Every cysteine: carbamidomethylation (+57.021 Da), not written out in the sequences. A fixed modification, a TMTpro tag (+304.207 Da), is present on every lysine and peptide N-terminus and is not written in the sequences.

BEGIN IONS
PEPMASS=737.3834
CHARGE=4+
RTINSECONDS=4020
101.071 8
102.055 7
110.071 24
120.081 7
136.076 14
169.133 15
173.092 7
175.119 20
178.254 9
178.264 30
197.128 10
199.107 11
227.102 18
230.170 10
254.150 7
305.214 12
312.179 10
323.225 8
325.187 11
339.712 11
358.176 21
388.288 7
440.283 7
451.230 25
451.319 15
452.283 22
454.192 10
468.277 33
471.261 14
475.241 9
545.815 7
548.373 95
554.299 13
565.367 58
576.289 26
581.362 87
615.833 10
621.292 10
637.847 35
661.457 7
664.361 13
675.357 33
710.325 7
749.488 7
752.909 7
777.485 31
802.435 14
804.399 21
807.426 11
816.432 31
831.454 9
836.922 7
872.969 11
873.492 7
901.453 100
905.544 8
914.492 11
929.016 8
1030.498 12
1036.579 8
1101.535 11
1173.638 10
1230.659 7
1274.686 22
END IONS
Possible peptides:
- FIPPNYHTPPYLTAEPEVTYHR [0.99]
Modifications: only the fixed ones; Calculated monoisotopic mass: 2945.5037 Da; Share of listed intensity explained: 54%; Bonds covered: 16 of 21; Source protein: [Pyruvate dehydrogenase [acetyl-transferring]]-phosphatase 1, mitochondrial (Pdp1, Q3UV70); Observed mass: 2945.504 Da
Explained peaks:
m/z 102.06: imm(E)
m/z 110.07: imm(H)
m/z 120.08: imm(F)
m/z 136.08: imm(Y)
m/z 173.09: TA internal
m/z 175.12: y(1)+
m/z 199.11: TP internal
m/z 227.10: EP internal
m/z 305.21: tag ion
m/z 312.18: y(2)+
m/z 358.18: PPY internal
m/z 451.23: y(7)++
m/z 452.28: b(1)+
m/z 471.26: PPYL internal
m/z 475.24: y(3)+
m/z 565.37: b(2)+
m/z 576.29: y(4)+
m/z 637.85: b(8)++
m/z 675.36: y(5)+
m/z 710.33: PPNYHT internal
m/z 804.40: y(6)+
m/z 807.43: b(11)-H2O++
m/z 816.43: b(11)++
m/z 836.92: y(14)++
m/z 872.97: b(12)++
m/z 901.45: y(7)+
m/z 914.49: b(13)-H2O++
m/z 1030.50: y(8)+
m/z 1036.58: b(6)+
m/z 1101.54: y(9)+
m/z 1173.64: b(7)+
m/z 1274.69: b(8)+

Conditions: The origin of the sample is Mus musculus. Recorded for this sample: material: heart. Peptides were produced with trypsin as the protease. How were the spectra acquired? On Orbitrap Fusion Lumos, using HCD.